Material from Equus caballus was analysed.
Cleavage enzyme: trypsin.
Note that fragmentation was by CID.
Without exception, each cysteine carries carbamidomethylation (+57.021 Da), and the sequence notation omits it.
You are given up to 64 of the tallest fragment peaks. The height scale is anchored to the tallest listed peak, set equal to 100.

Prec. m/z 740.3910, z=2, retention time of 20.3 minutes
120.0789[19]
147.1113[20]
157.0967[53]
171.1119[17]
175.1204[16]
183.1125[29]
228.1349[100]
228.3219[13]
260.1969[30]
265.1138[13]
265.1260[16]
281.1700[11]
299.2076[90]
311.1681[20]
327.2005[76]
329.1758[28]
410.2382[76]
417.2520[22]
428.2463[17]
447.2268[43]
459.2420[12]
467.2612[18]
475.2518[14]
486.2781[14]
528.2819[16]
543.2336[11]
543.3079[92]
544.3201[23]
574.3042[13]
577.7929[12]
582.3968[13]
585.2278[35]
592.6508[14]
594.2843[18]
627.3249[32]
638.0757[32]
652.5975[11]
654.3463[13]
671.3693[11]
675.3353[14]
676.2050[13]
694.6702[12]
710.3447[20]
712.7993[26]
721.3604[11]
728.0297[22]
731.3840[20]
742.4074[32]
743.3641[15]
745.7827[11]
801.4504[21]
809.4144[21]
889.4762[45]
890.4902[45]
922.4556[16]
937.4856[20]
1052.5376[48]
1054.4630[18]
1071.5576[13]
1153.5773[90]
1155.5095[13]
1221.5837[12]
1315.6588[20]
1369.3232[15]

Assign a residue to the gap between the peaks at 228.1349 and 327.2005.
Gap of 99.0656 observed, consistent with residue mass 99.0684 for valine (V).

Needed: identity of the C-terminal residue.
K, that is, lysine.

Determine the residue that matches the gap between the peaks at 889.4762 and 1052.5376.
Gap of 163.0614 observed, consistent with residue mass 163.0633 for tyrosine (Y).

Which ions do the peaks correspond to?
- 147.1113: y1 +K
- 260.1969: y2 +L
- 543.3079: y5 +PDA
- 671.3693: y6 +Q
- 742.4074: y7 +A
- 889.4762: y8 +F
- 1052.5376: y9 +Y
- 1153.5773: y10 +T
- 157.0967: b2 +VG
- 228.1349: b3 +A
- 327.2005: b4 +V
- 428.2463: b5 +T
- 809.4144: b8 +YFA
- 937.4856: b9 +Q
- 654.3463: y6-17
- 410.2382: b5-18
- 1315.6588: b13-18
- 299.2076: a4
- 731.3840: precursor-18^2
- 171.1119: AV internal
- 120.0789: imm F

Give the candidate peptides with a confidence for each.
1) VGAVTYFAQPDALK, 99%